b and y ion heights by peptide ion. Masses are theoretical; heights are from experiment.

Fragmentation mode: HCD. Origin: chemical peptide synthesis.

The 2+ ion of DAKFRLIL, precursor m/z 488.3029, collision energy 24
430.789, 100 (y7^2)
422.756, 76 (b7^2)
395.271, 55 (y6^2)
661.440, 38 (y5)
187.071, 9 (b2)
514.371, 9 (y4)
789.535, 8 (y6)
132.102, 6 (y1)
366.214, 6 (b6^2)
731.420, 5 (b6)
844.504, 5 (b7)
245.186, 4 (y2)
315.166, 3 (b3)
462.235, 3 (b4)
618.336, 2 (b5)
309.672, 1 (b5^2)

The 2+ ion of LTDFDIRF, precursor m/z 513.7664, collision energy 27
812.394, 100 (y6)
913.441, 48 (y7)
215.139, 31 (b2)
435.271, 30 (y3)
697.367, 27 (y5)
550.298, 16 (y4)
330.166, 6 (b3)
322.187, 4 (y2)
457.224, 4 (y7^2)
166.086, 2 (y1)
431.227, 2 (b7^2)
592.261, 2 (b5)
861.446, 1 (b7)

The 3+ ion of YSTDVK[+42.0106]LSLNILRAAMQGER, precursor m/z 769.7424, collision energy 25
871.491, 100 (y15^2)
786.438, 68 (y14^2)
729.896, 52 (y13^2)
1029.062, 41 (y18^2)
978.538, 31 (y17^2)
686.380, 26 (y12^2)
921.025, 25 (y16^2)
1072.578, 19 (y19^2)
251.103, 11 (b2)
467.177, 9 (b4)
566.246, 7 (b5)
629.838, 7 (y11^2)
736.351, 5 (b6)
849.435, 3 (b7)
620.282, 2 (y5)
516.274, 1 (y9^2)

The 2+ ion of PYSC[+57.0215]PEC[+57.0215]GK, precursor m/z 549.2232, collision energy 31
837.323, 100 (y7)
590.260, 68 (y5)
1000.386, 45 (y8)
261.123, 30 (b2)
364.165, 19 (y3)
750.291, 18 (y6)
348.155, 10 (b3)
147.113, 8 (y1)
508.186, 8 (b4)
204.134, 7 (y2)
493.208, 2 (y4)
734.281, 2 (b6)
500.697, 1 (y8^2)

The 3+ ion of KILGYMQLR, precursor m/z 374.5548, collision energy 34
416.262, 100 (y3)
175.119, 93 (y1)
288.203, 58 (y2)
575.355, 25 (b5)
412.292, 21 (b4)
242.186, 5 (b2)
355.270, 5 (b3)
274.155, 2 (y4^2)
767.387, 2 (y6)
706.396, 1 (b6)
710.365, 1 (y5)

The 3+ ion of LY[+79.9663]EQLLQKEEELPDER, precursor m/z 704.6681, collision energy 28
516.241, 100 (y4)
304.162, 89 (y2)
878.442, 87 (y14^2)
999.956, 82 (y15^2)
357.121, 67 (b2)
727.306, 47 (b5)
572.778, 44 (y9^2)
693.349, 44 (y11^2)
887.411, 44 (y7)
1016.453, 42 (y8)
749.891, 38 (y12^2)
614.222, 37 (b4)
758.368, 35 (y6)
629.325, 33 (y5)
486.164, 30 (b3)
742.339, 24 (b11^2)
613.297, 22 (b9^2)
1144.548, 22 (y9)
175.119, 21 (y1)
636.807, 21 (y10^2)
840.390, 21 (b6)
813.920, 19 (y13^2)
677.818, 18 (b10^2)
258.624, 14 (y4^2)
968.449, 13 (b7)
798.881, 10 (b12^2)
1483.672, 10 (b11)
1272.607, 9 (y10)
969.443, 5 (b15^2)
315.166, 2 (y5^2)

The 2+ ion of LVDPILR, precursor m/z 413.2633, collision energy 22
613.367, 100 (y5)
498.340, 62 (y4)
213.160, 39 (b2)
328.187, 15 (b3)
712.435, 10 (y6)
307.187, 6 (y5^2)
249.674, 5 (y4^2)
175.119, 2 (y1)
401.287, 2 (y3)

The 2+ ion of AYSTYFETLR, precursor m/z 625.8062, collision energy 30
1016.505, 100 (y8)
665.362, 65 (y5)
828.425, 50 (y6)
235.108, 45 (b2)
929.473, 34 (y7)
389.251, 21 (y3)
518.293, 21 (y4)
322.140, 10 (b3)
414.716, 4 (y6^2)
423.187, 2 (b4)
1179.568, 2 (y9)

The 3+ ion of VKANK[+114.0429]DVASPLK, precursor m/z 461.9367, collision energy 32
515.319, 100 (y5)
357.250, 84 (y3)
444.282, 54 (y4)
729.414, 46 (y7)
614.387, 43 (y6)
147.113, 31 (y1)
642.867, 29 (y11^2)
770.416, 29 (b6)
228.171, 19 (b2)
260.197, 13 (y2)
385.711, 7 (b6^2)
413.251, 6 (b4)
971.552, 6 (y8)
299.208, 5 (b3)
486.280, 5 (y8^2)
578.820, 5 (y10^2)
655.389, 5 (b5)
869.484, 3 (b7)
1156.632, 3 (y10)
1027.553, 2 (b9)
1085.595, 2 (y9)

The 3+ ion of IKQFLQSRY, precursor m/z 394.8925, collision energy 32
553.273, 100 (y4)
425.214, 60 (y3)
813.425, 23 (y6)
666.357, 18 (y5)
941.484, 15 (y7)
517.313, 14 (b4)
370.245, 13 (b3)
242.186, 9 (b2)
182.081, 8 (y1)
338.182, 5 (y2)
277.140, 2 (y4^2)
630.397, 1 (b5)

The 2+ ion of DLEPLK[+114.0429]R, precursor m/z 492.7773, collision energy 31
627.394, 100 (y4)
229.118, 30 (b2)
756.436, 23 (y5)
314.200, 20 (y4^2)
175.119, 6 (y1)
417.257, 6 (y2)
358.161, 4 (b3)
530.341, 4 (y3)

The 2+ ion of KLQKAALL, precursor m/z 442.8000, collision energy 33
132.102, 100 (y1)
640.414, 90 (b6)
245.186, 79 (y2)
370.245, 79 (b3)
515.355, 63 (y5)
643.414, 63 (y6)
756.498, 63 (y7)
498.340, 42 (b4)
753.498, 42 (b7)
569.377, 37 (b5)
242.186, 32 (b2)
320.711, 26 (b6^2)
377.253, 21 (b7^2)
285.192, 16 (b5^2)